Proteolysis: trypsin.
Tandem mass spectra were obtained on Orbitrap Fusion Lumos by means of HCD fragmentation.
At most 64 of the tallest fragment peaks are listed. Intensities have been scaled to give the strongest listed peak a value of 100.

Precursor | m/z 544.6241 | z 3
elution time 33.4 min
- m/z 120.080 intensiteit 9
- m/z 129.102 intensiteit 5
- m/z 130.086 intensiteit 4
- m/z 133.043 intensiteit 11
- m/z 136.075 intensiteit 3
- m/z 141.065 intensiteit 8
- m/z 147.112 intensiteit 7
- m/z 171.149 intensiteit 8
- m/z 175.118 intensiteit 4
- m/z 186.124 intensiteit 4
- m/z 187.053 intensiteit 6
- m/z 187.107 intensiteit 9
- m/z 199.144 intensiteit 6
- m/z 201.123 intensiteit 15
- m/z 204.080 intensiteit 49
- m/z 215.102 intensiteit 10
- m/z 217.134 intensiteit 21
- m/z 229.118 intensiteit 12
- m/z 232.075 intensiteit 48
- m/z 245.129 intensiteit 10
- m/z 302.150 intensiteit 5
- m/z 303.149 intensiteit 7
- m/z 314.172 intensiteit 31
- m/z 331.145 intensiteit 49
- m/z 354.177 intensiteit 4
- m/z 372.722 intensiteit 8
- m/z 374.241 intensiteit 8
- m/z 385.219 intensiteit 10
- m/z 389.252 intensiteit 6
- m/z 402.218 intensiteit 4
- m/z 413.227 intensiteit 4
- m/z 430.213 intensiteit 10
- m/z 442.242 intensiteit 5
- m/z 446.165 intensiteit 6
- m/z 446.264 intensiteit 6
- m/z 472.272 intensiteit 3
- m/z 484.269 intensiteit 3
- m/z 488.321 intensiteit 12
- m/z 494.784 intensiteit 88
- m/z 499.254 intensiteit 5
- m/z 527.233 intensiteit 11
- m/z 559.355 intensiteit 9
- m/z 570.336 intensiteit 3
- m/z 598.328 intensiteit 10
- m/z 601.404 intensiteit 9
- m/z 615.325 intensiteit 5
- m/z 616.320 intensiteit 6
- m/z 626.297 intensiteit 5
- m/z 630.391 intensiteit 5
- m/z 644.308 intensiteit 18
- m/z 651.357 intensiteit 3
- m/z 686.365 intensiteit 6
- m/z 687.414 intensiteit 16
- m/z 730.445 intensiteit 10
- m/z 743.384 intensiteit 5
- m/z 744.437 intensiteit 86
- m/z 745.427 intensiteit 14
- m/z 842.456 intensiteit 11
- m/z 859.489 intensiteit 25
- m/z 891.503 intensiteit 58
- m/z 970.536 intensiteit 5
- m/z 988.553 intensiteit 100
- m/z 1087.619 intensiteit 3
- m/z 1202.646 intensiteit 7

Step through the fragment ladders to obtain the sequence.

For precursor m/z 544.6241 and charge 3+: neutral mass 1630.850 Da.

y ions in order from the C-terminus, measured from water plus a proton (19.018):
y1 147.112: +128.094 = K
y(n) 374.241: +227.129 = a mass that would fit A + R, or L/I + N, or Q + V
y(n) 559.355: +185.114 = K(+57.02)
y(n) 630.391: +71.036 = A
y(n) 687.414: +57.023 = G
y(n) 744.437: +57.023 = G
y(n) 891.503: +147.066 = F
y(n) 988.553: +97.050 = P
y(n) 1087.619: +99.066 = V
y(n) 1202.646: +115.027 = D
The last y ion falls 429.21 short of MH+, which corresponds to an unassigned stretch

b ions: N-terminus first, starting mass one proton (1.007):
b2 232.075: +231.068 = a mass that would fit A + C(+57.02)
b3 331.145: +99.070 = V
b4 430.213: +99.068 = V
b6 644.308: +214.095 = a mass that would fit D + V

These singly charged ions give only part of the sequence: [231.068]VVDVPFGGAK(cam)[227.129]K.

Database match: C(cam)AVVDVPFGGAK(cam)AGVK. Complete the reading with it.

- C(cam)A: calculated 231.068, observed 231.068
- AGV: calculated 227.127, observed 227.129
Whole peptide: calculated 1630.850 Da, measured 1630.850.

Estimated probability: 90%
Interpreted peaks:
* 120.080 = immonium F
* 129.102 = y1-H2O
* 130.086 = y1-NH3
* 133.043 = a1
* 147.112 = y1
* 171.149 = internal VV-CO
* 187.107 = internal VD-CO
* 199.144 = internal VV
* 204.080 = a2
* 215.102 = internal VD
* 217.134 = internal PF-CO
* 232.075 = b2
* 245.129 = internal PF
* 302.150 = internal PFG
* 303.149 = a3
* 314.172 = internal VVD
* 331.145 = b3
* 372.722 = y8^2
* 374.241 = y4
* 385.219 = internal GAK(cam)A
* 402.218 = a4
* 430.213 = b4
* 446.264 = y9^2
* 494.784 = y10^2
* 527.233 = b5-H2O
* 559.355 = y5
* 615.325 = internal PFGGAK(cam)
* 626.297 = b6-H2O
* 630.391 = y6
* 644.308 = b6
* 651.357 = y13^2
* 687.414 = y7
* 743.384 = b15^2
* 744.437 = y8
* 891.503 = y9
* 988.553 = y10
* 1087.619 = y11
* 1202.646 = y12